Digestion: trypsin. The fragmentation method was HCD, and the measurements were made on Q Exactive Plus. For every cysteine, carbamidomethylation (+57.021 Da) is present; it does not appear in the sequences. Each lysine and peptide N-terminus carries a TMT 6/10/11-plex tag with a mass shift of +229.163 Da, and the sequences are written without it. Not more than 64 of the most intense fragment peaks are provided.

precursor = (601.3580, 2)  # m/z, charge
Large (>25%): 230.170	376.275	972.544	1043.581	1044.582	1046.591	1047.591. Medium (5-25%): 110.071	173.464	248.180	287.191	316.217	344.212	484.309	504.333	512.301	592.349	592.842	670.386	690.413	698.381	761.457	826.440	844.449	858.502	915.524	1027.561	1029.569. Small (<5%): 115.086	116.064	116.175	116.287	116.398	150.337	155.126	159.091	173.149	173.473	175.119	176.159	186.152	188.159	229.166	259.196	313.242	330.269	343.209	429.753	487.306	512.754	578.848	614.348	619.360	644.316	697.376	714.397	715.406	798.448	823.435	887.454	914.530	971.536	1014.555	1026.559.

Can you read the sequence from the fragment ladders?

Precursor neutral mass is 1200.701 Da (m/z 601.3580, charge state 2+).

y series, read from the C-terminus, beginning at water plus a proton (19.018):
y1 376.275: +357.257 = K(+229.16)
y2 504.333: +128.058 = Q
y3 690.413: +186.080 = W
y4 761.457: +71.044 = A
y5 858.502: +97.045 = P
y6 915.524: +57.022 = G
Delta mass, final y ion to intact peptide (MH+): 286.18 = G with the terminal +229.16

b series (read from the N-terminus; start 1.007, a proton):
b1 287.191: +286.184 = G with the terminal +229.16
b2 344.212: +57.021 = G
b4 512.301: +168.089 = a gap (could be A + P, in either order)
b5 698.381: +186.080 = W
b6 826.440: +128.059 = Q
Whole peptide (MH+, less water) minus the last b ion: 357.26 = K(+229.16)

Spectrum assigned to GGPAWQK (calc. 1200.702 Da).

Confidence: 0.99
Explained peaks: imm. W 159.091, whole tag 230.170, a1 259.196, b1 287.191, a2 316.217, b2 344.212, y1 376.275, y5²⁺ 429.753, a4 484.309, y2-NH3 487.306, y2 504.333, b4 512.301, p-H2O²⁺ 592.349, p-NH3²⁺ 592.842, a5 670.386, y3 690.413, b5 698.381, y4 761.457, a6 798.448, b6 826.440, y5 858.502, y6 915.524